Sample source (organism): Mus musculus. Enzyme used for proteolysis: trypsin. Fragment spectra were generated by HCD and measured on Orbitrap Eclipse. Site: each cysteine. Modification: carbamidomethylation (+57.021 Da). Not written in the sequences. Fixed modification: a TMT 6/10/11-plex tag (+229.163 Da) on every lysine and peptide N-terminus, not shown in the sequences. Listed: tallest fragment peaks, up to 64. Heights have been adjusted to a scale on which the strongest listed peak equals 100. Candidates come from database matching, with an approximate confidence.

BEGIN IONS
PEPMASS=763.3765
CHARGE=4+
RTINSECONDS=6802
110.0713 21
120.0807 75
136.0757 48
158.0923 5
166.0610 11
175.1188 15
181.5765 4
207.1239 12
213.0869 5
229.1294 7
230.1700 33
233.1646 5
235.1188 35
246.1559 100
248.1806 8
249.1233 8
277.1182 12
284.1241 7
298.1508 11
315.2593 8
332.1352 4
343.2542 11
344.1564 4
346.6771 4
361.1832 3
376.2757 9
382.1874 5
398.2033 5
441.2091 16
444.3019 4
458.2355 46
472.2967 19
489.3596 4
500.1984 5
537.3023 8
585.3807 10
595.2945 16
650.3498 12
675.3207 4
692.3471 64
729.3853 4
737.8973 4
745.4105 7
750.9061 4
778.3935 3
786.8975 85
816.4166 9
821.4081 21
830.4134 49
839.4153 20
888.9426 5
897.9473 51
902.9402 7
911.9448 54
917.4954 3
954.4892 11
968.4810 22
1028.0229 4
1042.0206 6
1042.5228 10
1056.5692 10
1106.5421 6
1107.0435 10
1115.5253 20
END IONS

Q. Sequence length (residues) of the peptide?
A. Its length is 24 residues.

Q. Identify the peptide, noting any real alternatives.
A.
#1 LELCATRPEGTDSYIFEFPHPDAR - 99%

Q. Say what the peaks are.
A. 246.1559 -> y2, 786.8975 -> b12++, 120.0807 -> imm F, 692.3471 -> y6, 911.9448 -> b14++, 830.4134 -> b13++, 136.0757 -> imm Y, 458.2355 -> y4, 235.1188 -> internal PH, 230.1700 -> intact tag, 968.4810 -> b15++, 821.4081 -> y7-H2O, 110.0713 -> imm H, 839.4153 -> y7, 1115.5253 -> y9, 472.2967 -> b2, 441.2091 -> y4-NH3, 595.2945 -> y5, 175.1188 -> y1, 207.1239 -> internal PH-CO, 650.3498 -> b9++, 277.1182 -> internal FE, 343.2542 -> b1, 298.1508 -> y5++, 585.3807 -> b3, 1107.0435 -> b17++ iso1, 1042.5228 -> b16++ iso1, 1056.5692 -> b7-NH3, 249.1233 -> internal FE-CO, 315.2593 -> a1, 537.3023 -> b7++, 745.4105 -> b4, 902.9402 -> b14-H2O++, 284.1241 -> internal PEG, 229.1294 -> y2-NH3, 1106.5421 -> b17++, 1042.0206 -> b16++, 500.1984 -> internal PEGTD, 382.1874 -> internal FPH, 213.0869 -> internal PD, 158.0923 -> y1-NH3, 346.6771 -> y6++, 344.1564 -> y3-NH3, 444.3019 -> a2, 675.3207 -> y6-NH3, 729.3853 -> b11++, 917.4954 -> b6, 361.1832 -> y3

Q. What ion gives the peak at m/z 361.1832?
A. That's y3 at m/z 361.1832, in other words the last 3 residues (DAR), charge 1+.

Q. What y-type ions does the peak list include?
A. y1, y2, y3, y4, y5, y6, y7 and y9.

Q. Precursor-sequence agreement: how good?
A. Theoretical m/z = 763.3774, thus error = -1.2 ppm.